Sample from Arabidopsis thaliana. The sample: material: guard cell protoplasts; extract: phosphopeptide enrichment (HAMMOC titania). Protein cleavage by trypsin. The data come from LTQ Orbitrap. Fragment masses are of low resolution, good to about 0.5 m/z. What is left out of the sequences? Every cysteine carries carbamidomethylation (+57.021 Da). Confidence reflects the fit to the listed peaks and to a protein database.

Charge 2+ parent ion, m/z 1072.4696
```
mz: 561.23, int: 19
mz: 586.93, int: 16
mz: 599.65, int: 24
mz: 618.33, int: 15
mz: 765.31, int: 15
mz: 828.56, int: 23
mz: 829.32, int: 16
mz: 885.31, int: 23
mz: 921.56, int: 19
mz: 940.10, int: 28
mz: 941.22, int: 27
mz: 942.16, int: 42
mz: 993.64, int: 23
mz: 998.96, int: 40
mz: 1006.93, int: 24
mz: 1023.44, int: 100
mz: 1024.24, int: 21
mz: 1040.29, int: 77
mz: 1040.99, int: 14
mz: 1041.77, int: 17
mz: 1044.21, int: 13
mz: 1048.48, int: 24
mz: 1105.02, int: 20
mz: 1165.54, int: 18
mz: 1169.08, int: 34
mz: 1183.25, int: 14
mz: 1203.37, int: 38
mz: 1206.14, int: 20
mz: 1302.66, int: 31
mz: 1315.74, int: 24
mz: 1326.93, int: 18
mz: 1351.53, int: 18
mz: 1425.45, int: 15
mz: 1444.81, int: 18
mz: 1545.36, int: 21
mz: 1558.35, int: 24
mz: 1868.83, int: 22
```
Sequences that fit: {"EIAEGVTQIVQM[Oxidation]LET[Phospho]EEE": 0.99}
Theoretical neutral mass: 2142.9280 Da; Backbone bonds with an ion: 6 of 17; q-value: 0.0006; Observed mass: 2142.925 Da; Residues the ladder does not order: E1-T7, Q11-M12, L13-E14, T15-E18
Peaks accounted for:
```
mz: 561.23, int: 19 (unassigned)
mz: 586.93, int: 16 (y4)
mz: 599.65, int: 24 (unassigned)
mz: 618.33, int: 15 (y5-H3PO4)
mz: 765.31, int: 15 (unassigned)
mz: 828.56, int: 23 (b8)
mz: 829.32, int: 16 (unassigned)
mz: 885.31, int: 23 (unassigned)
mz: 921.56, int: 19 (unassigned)
mz: 940.10, int: 28 (unassigned)
mz: 941.22, int: 27 (unassigned)
mz: 942.16, int: 42 (unassigned)
mz: 993.64, int: 23 (unassigned)
mz: 998.96, int: 40 (unassigned)
mz: 1006.93, int: 24 (unassigned)
mz: 1023.44, int: 100 (p-H3PO4++)
mz: 1024.24, int: 21 (unassigned)
mz: 1040.29, int: 77 (b10)
mz: 1040.99, int: 14 (unassigned)
mz: 1041.77, int: 17 (unassigned)
mz: 1044.21, int: 13 (unassigned)
mz: 1048.48, int: 24 (unassigned)
mz: 1105.02, int: 20 (unassigned)
mz: 1165.54, int: 18 (unassigned)
mz: 1169.08, int: 34 (unassigned)
mz: 1183.25, int: 14 (unassigned)
mz: 1203.37, int: 38 (y9)
mz: 1206.14, int: 20 (unassigned)
mz: 1302.66, int: 31 (unassigned)
mz: 1315.74, int: 24 (b12)
mz: 1326.93, int: 18 (unassigned)
mz: 1351.53, int: 18 (unassigned)
mz: 1425.45, int: 15 (unassigned)
mz: 1444.81, int: 18 (y11)
mz: 1545.36, int: 21 (unassigned)
mz: 1558.35, int: 24 (unassigned)
mz: 1868.83, int: 22 (unassigned)
```